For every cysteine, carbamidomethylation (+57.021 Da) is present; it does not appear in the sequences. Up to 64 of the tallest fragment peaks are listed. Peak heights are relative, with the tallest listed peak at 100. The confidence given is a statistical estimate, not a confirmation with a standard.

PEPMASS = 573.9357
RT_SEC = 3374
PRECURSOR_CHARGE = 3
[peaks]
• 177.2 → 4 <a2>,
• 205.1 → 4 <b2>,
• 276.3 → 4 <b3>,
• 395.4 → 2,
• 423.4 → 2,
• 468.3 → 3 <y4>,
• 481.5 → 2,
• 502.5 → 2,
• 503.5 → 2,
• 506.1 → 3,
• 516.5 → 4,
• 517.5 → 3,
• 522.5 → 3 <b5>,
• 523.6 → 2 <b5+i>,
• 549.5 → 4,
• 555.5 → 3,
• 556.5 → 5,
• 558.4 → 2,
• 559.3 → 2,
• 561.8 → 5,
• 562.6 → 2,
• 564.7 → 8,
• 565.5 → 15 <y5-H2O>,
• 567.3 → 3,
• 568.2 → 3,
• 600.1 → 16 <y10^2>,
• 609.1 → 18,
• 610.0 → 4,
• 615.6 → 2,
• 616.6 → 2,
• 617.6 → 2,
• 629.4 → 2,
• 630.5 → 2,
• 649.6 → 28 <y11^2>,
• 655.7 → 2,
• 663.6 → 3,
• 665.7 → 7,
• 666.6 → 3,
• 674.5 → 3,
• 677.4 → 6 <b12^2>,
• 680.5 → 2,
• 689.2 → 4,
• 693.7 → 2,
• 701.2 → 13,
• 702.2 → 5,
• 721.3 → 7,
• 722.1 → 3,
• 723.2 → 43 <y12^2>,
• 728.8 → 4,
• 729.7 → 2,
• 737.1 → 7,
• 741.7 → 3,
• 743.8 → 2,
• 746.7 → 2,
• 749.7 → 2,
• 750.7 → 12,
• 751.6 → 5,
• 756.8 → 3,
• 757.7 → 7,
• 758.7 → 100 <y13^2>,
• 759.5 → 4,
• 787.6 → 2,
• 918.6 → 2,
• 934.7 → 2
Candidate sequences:
1) GFAFVTFDDHDTVDK(+6) [almost certain]
Modified residues: a heavy SILAC label on K15; Chemical formula: C72[13C]6H108N18O26; Intensity explained: 53%; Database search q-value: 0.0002; Source protein: Heterogeneous nuclear ribonucleoprotein A3 (HNRNPA3, P51991); Protein positions: 168-182; Protein's organism: Homo sapiens; Stretches of unproven order: G1-F2, T6-D11, V13-K15

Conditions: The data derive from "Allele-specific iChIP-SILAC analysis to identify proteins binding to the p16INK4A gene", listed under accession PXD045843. The sample was taken from Homo sapiens. Recorded for this sample: strain: HCT116; material: cells; treatment: anti-FLAG immunoprecipitation (iChIP of p16INK4A locus). Protease: trypsin. Instrument = LTQ Orbitrap Velos; fragmentation = CID. Expect fragment mass errors of up to 0.5 m/z.